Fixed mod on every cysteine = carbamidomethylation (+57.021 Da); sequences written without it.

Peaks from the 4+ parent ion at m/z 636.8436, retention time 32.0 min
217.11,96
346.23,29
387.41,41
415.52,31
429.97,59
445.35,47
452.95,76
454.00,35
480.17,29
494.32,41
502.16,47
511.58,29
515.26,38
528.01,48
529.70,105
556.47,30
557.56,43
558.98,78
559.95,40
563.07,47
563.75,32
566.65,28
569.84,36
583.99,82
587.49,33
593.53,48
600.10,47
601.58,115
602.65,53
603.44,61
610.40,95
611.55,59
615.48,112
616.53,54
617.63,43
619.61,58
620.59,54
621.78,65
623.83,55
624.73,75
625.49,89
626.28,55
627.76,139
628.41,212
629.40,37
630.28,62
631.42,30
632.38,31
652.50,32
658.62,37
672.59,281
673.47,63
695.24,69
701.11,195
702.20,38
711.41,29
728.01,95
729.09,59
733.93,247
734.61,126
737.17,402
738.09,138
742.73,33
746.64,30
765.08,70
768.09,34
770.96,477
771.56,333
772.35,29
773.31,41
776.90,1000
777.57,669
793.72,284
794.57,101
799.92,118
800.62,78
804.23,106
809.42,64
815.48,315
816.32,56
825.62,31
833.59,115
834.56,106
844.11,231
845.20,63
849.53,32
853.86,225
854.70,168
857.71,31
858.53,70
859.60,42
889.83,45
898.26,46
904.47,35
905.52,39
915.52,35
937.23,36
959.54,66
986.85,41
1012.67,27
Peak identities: 615.48 [y11^2+], 672.59 [y12^2+ +N], 737.17 [y13^2+ +E], 793.72 [y14^2+ +L], 529.70 [y14^3+], 844.11 [y15^2+ +T], 701.11 [y18^3+ +KVW], 733.93 [y19^3+ +V], 776.90 [y20^3+ +E], 815.48 [y21^3+ +D], 217.11 [b2 +TD], 346.23 [b3 +E], 858.53 [b7], 959.54 [b8 +T], 601.58 [b10^2+ +LE], 728.01 [y13-H2O^2+ or y19-H2O^3+], 859.60 [b7 isotope]
Proposed peptide: TDEVKVWTLENIEVDKTNIGLK
Assignment confidence: 99%
Mods: none; Molecular formula: C113H186N28O38; Theoretical neutral mass: 2543.3483 Da; Matched intensity: 37%; Bonds covered: 9 of 21; Protein's organism: Eubacterium limosum; Measured neutral mass: 2543.345 Da; Order taken from the database: K5-W7, I12-K22

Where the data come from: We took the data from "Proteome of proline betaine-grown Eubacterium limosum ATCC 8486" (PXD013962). The specimen is from Eubacterium limosum. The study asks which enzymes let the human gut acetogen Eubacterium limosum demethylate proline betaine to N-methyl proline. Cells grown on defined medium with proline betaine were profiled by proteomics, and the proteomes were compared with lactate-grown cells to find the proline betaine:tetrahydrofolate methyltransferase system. Recorded for this sample: strain: ATCC 8486; material: cells; medium: defined medium with 50 mM proline betaine; treatment: growth substrate proline betaine. enzyme=trypsin. Data acquired on Orbitrap Fusion. Fragment tolerance: 0.5 m/z.